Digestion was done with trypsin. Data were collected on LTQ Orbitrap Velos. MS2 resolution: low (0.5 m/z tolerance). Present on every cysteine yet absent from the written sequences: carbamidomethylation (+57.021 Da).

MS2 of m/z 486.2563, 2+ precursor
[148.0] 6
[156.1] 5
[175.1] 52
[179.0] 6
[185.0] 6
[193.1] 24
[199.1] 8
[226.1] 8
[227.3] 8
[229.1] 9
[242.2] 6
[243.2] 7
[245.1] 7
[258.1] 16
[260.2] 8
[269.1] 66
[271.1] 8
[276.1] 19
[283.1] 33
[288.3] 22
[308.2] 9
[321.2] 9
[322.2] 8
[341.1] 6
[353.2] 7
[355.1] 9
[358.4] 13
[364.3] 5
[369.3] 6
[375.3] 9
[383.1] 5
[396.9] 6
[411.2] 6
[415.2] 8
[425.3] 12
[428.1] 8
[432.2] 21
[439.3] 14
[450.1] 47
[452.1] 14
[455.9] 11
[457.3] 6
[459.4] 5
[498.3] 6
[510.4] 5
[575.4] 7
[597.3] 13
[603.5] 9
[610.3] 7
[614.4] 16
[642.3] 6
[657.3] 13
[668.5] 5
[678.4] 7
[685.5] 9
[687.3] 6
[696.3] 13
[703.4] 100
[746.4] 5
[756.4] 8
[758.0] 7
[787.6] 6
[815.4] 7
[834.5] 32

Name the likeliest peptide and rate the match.
HMGASLVEK [99%]

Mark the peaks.
276.1 = y2+; 375.3 = y3+; 575.4 = y5+; 288.3 = y5++; 703.4 = y7+; 834.5 = y8+; 269.1 = b2+; 199.1 = b4++; 597.3 = b6+; 696.3 = b7+; 258.1 = y2-H2O+; 308.2 = b3-H2O+; 678.4 = b7-H2O+

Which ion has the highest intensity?
At m/z 703.4 the ion is y7+, which denotes the last 7 residues (GASLVEK), charge 1+.

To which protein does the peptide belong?
3'-nucleotidase/nuclease (Q25267), residues 141 to 149 (shared; other genes: 3).